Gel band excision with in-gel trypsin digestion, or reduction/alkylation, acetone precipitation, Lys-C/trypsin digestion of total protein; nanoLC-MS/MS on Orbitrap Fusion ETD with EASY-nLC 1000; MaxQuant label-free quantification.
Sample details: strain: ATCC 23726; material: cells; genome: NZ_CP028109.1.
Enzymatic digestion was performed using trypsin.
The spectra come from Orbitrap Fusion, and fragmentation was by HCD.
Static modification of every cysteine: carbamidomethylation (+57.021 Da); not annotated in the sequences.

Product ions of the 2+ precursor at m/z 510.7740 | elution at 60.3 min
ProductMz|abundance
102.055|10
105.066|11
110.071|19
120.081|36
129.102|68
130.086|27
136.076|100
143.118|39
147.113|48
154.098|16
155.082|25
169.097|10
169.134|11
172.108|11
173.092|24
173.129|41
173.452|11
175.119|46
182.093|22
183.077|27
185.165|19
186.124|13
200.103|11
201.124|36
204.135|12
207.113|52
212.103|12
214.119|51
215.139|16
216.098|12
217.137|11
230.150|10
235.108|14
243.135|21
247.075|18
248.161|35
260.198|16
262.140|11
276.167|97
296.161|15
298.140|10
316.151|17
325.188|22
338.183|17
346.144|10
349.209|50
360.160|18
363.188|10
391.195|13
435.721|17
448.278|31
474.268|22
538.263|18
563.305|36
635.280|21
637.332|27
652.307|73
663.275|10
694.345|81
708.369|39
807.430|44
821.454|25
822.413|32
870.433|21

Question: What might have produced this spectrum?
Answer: {"QAIAYAIDR": "90%"}

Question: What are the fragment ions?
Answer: immonium Y (136.076), a2 (172.108), y1 (175.119), b2-H2O (182.093), b2-NH3 (183.077), b2 (200.103), b3-NH3 (296.161), y4 (474.268), y5 (637.332), y6 (708.369), y7 (821.454)

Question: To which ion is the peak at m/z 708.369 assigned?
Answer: m/z 708.369 is assigned as y6, that is, the last 6 residues (AYAIDR), charge 1+.